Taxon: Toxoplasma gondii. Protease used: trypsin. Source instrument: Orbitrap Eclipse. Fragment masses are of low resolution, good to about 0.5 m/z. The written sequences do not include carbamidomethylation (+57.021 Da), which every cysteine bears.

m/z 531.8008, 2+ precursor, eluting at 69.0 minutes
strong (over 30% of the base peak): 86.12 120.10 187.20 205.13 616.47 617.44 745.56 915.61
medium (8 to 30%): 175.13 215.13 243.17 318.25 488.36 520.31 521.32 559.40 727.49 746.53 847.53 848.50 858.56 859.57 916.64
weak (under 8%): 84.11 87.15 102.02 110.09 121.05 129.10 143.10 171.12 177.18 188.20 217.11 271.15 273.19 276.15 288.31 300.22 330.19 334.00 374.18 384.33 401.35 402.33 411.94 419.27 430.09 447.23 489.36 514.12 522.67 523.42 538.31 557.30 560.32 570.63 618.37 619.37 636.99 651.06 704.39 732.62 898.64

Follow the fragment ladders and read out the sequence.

For the precursor at m/z 531.8008 in charge state 2+, the neutral mass is 1061.587 Da.

Take water plus a proton (19.018) as the start and read the y series from the C-terminus:
y1 175.13: +156.11 = R
y2 288.31: +113.18 = L/I
y3 401.35: +113.04 = L/I
y4 488.36: +87.01 = S
y5 559.40: +71.04 = A
y6 616.47: +57.07 = G
y7 745.56: +129.09 = E
y8 858.56: +113.00 = L/I
y9 915.61: +57.05 = G
Step from the last y ion to MH+: 146.98 = F

From the N-terminus, the b series, with one proton (1.007) as its origin:
b2 205.13: +204.12 = a gap consistent with F + G, or G + M(+15.99)
b3 318.25: +113.12 = L/I
b4 447.23: +128.98 = E

The spectrum matches FGLEGASLLR, whose calculated mass is 1061.587 Da. Telling L from I takes more than these masses.

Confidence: almost certain
Fragment annotation: 175.13 -> y1; 288.31 -> y2; 401.35 -> y3; 488.36 -> y4; 559.40 -> y5; 616.47 -> y6; 745.56 -> y7; 858.56 -> y8; 915.61 -> y9; 205.13 -> b2; 318.25 -> b3; 447.23 -> b4; 384.33 -> y3-NH3; 727.49 -> y7-H2O; 898.64 -> y9-NH3; 187.20 -> b2-H2O; 300.22 -> b3-H2O; 557.30 -> b6-H2O; 177.18 -> a2; 419.27 -> a4; 86.12 -> imm L/I; 489.36 -> y4 isotope; 560.32 -> y5 isotope; 617.44 -> y6 isotope; 746.53 -> y7 isotope; 859.57 -> y8 isotope; 916.64 -> y9 isotope